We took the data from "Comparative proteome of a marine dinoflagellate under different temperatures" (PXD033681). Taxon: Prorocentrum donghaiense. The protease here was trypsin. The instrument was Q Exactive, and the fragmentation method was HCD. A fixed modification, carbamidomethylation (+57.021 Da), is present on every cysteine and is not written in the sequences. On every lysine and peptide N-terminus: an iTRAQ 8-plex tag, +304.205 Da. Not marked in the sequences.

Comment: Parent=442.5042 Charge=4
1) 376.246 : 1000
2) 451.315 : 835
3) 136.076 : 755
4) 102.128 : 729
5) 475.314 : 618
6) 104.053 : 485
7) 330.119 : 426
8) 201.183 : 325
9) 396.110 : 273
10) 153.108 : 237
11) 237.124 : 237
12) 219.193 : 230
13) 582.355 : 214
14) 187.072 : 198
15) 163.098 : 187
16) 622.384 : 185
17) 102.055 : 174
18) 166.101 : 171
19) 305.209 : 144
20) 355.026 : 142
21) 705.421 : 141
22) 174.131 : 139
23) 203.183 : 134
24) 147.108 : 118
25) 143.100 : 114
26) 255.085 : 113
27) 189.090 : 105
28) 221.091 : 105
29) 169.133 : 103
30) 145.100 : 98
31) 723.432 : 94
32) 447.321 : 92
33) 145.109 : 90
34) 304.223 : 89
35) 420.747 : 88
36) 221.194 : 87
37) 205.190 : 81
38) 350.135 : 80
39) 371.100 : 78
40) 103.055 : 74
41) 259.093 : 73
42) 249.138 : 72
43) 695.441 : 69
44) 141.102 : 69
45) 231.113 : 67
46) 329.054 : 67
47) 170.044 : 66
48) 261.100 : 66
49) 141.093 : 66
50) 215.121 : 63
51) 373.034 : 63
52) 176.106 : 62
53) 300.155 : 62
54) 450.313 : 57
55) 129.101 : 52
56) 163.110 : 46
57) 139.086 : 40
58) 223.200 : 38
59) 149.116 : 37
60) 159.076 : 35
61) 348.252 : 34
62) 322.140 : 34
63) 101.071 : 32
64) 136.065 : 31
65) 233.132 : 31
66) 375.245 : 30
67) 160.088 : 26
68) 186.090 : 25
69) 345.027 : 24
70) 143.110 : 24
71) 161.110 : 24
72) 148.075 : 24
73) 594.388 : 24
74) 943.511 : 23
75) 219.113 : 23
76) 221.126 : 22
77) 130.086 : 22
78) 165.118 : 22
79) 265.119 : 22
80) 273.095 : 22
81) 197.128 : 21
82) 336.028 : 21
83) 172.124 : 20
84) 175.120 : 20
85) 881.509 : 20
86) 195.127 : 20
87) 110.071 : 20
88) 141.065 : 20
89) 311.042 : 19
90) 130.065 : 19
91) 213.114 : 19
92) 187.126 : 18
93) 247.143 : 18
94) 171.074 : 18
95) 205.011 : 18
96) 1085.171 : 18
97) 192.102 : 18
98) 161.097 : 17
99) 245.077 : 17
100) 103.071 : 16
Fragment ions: 451.315 y1 +K, 582.355 y2 +M, 695.441 y3 +L, 881.509 y5 +GE, 376.246 b1 +A, 475.314 b2 +V, 622.384 b3 +F, 723.432 b4 +T, 943.511 b6 +YG, 705.421 b4-H2O, 348.252 a1, 447.321 a2, 594.388 a3, 300.155 internal GEL, 322.140 internal TYG, 350.135 internal YGE, 102.055 immonium E, 104.053 immonium M, 136.076 immonium Y, 305.209 tag ion
Best hit: AVFTYGELMK (confident, 99%)
Modified residues: only the fixed ones
Molecular formula: C68[13C]14H131N17[15N]2O21S
Error: -1.2 ppm
Explained intensity: 44%
Bonds covered: 9 of 9
Protein match: Uncharacterized protein (PCOR1329_LOCUS33872, A0ABN9SYR4)
Measured neutral mass: 1765.988 Da
Order taken from the database: none